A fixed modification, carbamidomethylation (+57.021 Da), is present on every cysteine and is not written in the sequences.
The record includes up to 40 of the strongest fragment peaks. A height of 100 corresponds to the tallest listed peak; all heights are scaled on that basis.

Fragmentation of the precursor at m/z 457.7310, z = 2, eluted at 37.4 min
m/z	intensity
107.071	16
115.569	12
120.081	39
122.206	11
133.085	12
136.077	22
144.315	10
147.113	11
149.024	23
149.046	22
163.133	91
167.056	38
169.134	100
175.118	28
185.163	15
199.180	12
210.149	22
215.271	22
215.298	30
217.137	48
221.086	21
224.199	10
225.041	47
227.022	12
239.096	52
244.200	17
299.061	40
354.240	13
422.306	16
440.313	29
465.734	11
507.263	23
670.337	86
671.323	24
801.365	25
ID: LMYNAFR
Confidence in the match: fairly high, 95%
Next best: n/a
Modified residues: none | Elemental formula: C42H63N11O10S | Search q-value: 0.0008 | Precursor neutral mass: 913.447 Da | Order not fixed by the main ion series: N4-F6
Marked peaks: {"Imm-F": 120.081, "Imm-Y": 136.077, "y1": 175.118, "a2": 217.137, "y4": 507.263, "y5": 670.337, "y6": 801.365}

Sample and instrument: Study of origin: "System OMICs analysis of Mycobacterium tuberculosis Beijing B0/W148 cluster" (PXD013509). The sample originates from Mycobacterium tuberculosis. Experimental condition: material: cells; medium: Middlebrook 7H9 with OADC; extract: whole-cell lysate, in-gel trypsin digest. The digesting enzyme was trypsin. MS used: Q Exactive.